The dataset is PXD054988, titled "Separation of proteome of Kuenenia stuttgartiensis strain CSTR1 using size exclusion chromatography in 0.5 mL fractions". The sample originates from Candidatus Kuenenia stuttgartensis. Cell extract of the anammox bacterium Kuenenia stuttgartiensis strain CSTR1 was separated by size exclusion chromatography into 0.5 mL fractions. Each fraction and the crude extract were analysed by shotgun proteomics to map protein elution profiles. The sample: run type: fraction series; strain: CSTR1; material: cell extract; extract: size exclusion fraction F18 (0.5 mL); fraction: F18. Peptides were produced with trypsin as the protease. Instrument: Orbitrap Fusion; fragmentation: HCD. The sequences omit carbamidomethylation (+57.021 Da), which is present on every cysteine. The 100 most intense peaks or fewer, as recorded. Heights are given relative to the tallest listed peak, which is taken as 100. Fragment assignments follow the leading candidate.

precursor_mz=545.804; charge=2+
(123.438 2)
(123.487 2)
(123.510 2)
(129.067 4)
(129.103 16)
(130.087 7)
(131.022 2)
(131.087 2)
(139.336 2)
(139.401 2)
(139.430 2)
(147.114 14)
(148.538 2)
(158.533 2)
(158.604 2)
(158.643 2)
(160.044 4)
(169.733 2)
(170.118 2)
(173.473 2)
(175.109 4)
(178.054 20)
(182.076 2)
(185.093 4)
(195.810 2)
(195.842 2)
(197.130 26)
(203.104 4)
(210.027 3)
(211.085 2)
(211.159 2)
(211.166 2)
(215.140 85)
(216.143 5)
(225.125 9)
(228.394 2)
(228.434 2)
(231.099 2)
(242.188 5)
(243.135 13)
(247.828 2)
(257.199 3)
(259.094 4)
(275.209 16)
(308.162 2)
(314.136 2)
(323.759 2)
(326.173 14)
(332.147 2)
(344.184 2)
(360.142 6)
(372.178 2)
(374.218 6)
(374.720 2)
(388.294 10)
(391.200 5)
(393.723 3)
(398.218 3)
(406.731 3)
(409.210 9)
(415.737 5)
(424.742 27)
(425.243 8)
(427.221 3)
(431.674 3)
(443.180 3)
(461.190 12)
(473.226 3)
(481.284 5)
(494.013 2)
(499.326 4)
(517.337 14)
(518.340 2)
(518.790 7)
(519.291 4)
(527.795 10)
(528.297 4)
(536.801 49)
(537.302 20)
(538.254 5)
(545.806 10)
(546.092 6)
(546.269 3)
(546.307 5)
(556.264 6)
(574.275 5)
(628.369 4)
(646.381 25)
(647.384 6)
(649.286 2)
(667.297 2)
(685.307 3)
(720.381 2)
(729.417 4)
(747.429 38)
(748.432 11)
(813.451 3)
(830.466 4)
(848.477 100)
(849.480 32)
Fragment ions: 147.11 is y1 +K, 275.21 is y2 +K, 388.29 is y3 +I, 517.34 is y4 +E, 646.38 is y5 +E, 747.43 is y6 +T, 374.22 is y6^2, 848.48 is y7 +T, 424.74 is y7^2, 481.28 is y8^2 +I, 243.14 is b2 +EI, 344.18 is b3 +T, 574.28 is b5 +TE, 129.10 is y1-H2O, 130.09 is y1-NH3, 257.20 is y2-H2O, 499.33 is y4-H2O, 628.37 is y5-H2O, 729.42 is y6-H2O, 830.47 is y7-H2O, 415.74 is y7-H2O^2, 225.13 is b2-H2O, 326.17 is b3-H2O, 427.22 is b4-H2O, 556.26 is b5-H2O, 685.31 is b6-H2O, 215.14 is a2, 536.80 is prec-H2O^2, 545.81 is prec^2, 175.11 is internal-TT-CO, 185.09 is internal-TT-H2O, 203.10 is internal-TT, 231.10 is internal-TE, 242.19 is internal-IK, 259.09 is internal-EE, 314.14 is internal-TTE-H2O, 332.15 is internal-TTE, 360.14 is internal-TEE, 372.18 is internal-EEI, 461.19 is internal-TTEE, 473.23 is internal-TEEI, 216.14 is a2 iso1, 374.72 is y6^2 iso1, 425.24 is y7^2 iso1, 518.34 is y4 iso1, 537.30 is prec-H2O^2 iso1, 546.31 is prec^2 iso1, 647.38 is y5 iso1, 748.43 is y6 iso1, 849.48 is y7 iso1
What it could be:
- EITTEEIKK (99%)
Chemical formula: C47H83N11O18 | Share of listed intensity explained: 77% | Bond coverage: 8 of 8 | Source protein: Elongation factor G (fusA, Q1Q141) | Position in protein: 233-241 | Organism: Kuenenia stuttgartiensis